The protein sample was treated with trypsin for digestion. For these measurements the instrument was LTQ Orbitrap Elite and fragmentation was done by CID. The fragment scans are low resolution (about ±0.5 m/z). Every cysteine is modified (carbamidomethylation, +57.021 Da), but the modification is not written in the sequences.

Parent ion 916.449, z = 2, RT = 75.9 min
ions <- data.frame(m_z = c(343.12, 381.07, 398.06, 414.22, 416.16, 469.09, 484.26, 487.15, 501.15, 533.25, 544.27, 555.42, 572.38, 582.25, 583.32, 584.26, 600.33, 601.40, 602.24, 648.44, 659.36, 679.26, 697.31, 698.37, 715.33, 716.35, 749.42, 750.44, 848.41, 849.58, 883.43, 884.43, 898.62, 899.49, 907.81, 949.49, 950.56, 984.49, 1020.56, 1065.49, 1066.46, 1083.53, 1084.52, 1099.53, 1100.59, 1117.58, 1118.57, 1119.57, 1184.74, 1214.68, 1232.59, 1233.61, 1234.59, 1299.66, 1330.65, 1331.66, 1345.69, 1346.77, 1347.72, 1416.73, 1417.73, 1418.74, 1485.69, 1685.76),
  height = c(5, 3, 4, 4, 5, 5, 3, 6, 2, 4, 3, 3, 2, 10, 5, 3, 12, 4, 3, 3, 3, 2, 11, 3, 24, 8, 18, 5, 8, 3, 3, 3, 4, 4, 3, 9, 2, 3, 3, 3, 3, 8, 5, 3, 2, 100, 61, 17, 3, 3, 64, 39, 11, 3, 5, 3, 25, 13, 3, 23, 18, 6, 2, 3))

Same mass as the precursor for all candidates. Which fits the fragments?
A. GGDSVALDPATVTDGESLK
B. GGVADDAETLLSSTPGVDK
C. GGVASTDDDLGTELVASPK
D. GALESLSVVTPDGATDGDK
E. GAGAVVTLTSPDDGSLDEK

The answer is A. b and y ions matched to peaks: 21 for A, 4 for B, 3 for C, 1 for D and 4 for E.

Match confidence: 99%
Assignments:
416.16: b5
487.15: b6
533.25: y5
572.38: a7
582.25: b7-H2O
600.33: b7
601.40: b7 13C
648.44: y6
697.31: b8-H2O
698.37: b8-H2O 13C
715.33: b8
716.35: b8 13C
749.42: y7
750.44: y7 13C
848.41: y8
849.58: y8 13C
883.43: b10
949.49: y9
950.56: y9 13C
984.49: b11
1020.56: y10
1065.49: b12-H2O
1083.53: b12
1084.52: b12 13C
1099.53: y11-H2O
1117.58: y11
1118.57: y11 13C
1214.68: y12-H2O
1232.59: y12
1233.61: y12 13C
1299.66: b14
1345.69: y13
1346.77: y13 13C
1416.73: y14
1417.73: y14 13C
1485.69: b16
1685.76: b18